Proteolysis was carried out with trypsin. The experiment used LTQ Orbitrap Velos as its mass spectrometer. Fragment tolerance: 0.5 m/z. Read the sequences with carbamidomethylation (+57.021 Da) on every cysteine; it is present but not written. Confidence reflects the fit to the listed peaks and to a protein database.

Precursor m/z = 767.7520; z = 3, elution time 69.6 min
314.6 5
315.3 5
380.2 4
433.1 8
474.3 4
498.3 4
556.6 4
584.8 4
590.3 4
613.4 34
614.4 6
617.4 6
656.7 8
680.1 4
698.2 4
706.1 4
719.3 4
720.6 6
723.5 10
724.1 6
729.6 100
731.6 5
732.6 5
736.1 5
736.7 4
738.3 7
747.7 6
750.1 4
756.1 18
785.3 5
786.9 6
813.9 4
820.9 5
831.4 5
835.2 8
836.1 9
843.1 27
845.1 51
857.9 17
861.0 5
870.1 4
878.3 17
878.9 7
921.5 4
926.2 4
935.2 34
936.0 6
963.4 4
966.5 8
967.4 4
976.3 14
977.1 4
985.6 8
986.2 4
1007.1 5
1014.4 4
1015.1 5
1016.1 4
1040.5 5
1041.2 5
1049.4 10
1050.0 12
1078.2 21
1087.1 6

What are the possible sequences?
DRLLDTLRETQETLALTQGK, probability 99%

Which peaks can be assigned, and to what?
[(433.1, "y4"), (498.3, "b4"), (613.4, "b5"), (614.4, "b5 13C"), (617.4, "y6"), (729.6, "y19(3+)"), (736.1, "b12(2+)"), (831.4, "y8"), (836.1, "y15-H2O(2+)"), (843.1, "b14(2+)"), (845.1, "y15(2+)"), (878.3, "b15(2+)"), (935.2, "b16(2+)"), (966.5, "b8-NH3"), (967.4, "b8-NH3 13C"), (985.6, "b17(2+)"), (1050.0, "b18(2+)"), (1078.2, "b19(2+)")]

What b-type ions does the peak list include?
b4, b5, b12, b14, b15, b16, b17, b18 and b19.

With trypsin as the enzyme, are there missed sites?
Missed cleavage count: 2; located after R2 and R8.

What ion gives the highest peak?
It is y19(3+) at m/z 729.6: the last 19 residues (RLLDTLRETQETLALTQGK), charge 3+.